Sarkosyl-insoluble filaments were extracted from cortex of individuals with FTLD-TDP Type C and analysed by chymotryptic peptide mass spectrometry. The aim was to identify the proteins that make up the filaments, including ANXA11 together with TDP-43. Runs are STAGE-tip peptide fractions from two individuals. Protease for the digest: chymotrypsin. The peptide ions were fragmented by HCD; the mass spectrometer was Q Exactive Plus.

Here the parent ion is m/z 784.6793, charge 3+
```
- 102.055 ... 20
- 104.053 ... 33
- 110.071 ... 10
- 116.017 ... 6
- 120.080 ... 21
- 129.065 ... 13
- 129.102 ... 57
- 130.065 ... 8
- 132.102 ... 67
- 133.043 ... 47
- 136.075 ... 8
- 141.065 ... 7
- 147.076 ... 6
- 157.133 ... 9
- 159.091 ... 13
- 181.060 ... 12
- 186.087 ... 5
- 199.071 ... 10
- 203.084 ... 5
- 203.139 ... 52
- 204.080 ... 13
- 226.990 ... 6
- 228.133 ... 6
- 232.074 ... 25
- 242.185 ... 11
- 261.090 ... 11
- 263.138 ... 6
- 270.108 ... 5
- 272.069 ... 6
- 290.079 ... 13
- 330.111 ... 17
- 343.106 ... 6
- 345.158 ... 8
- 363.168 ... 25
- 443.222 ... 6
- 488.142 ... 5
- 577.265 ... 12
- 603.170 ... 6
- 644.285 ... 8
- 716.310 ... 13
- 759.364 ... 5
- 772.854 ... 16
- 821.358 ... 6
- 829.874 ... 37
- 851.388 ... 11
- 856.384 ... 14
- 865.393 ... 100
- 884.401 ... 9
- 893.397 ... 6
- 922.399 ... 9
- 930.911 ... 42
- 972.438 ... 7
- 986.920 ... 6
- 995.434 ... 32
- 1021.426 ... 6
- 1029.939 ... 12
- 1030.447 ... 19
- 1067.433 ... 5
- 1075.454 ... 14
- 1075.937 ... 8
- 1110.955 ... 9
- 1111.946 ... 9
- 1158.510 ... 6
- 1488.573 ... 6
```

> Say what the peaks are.
865.39 is b_15^2, 132.10 is y_1, 203.14 is y_2, 133.04 is immonium C(cam), 930.91 is b_16^2, 829.87 is b_14^2, 104.05 is immonium M, 995.43 is b_17^2, 363.17 is y_3, 232.07 is internal C[Carbamidomethyl]A, 102.06 is immonium E, 772.85 is b_13^2, 1075.45 is b_18^2, 856.38 is b_15-H2O^2, 159.09 is immonium W, 290.08 is internal EC[Carbamidomethyl], 204.08 is internal C[Carbamidomethyl]A-CO, 716.31 is b_12^2, 242.19 is b_2, 261.09 is internal ME, 922.40 is b_16-NH3^2, 1110.96 is b_19^2, 644.29 is b_10^2, 345.16 is y_3-H2O, 972.44 is b_8, 1158.51 is b_9, 228.13 is internal LN, 603.17 is internal PDC[Carbamidomethyl]DD, 272.07 is internal EC[Carbamidomethyl]-H2O, 821.36 is b_14-NH3^2, 986.92 is b_17-NH3^2, 488.14 is internal PDC[Carbamidomethyl]D, 203.08 is internal AM, 186.09 is internal NA

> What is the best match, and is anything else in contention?
1. IKKPDC[Carbamidomethyl]DDWESGLNAMEC[Carbamidomethyl]AL - 98%

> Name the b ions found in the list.
b2, b8, b9, b10, b12, b13, b14, b15, b16, b17, b18 and b19.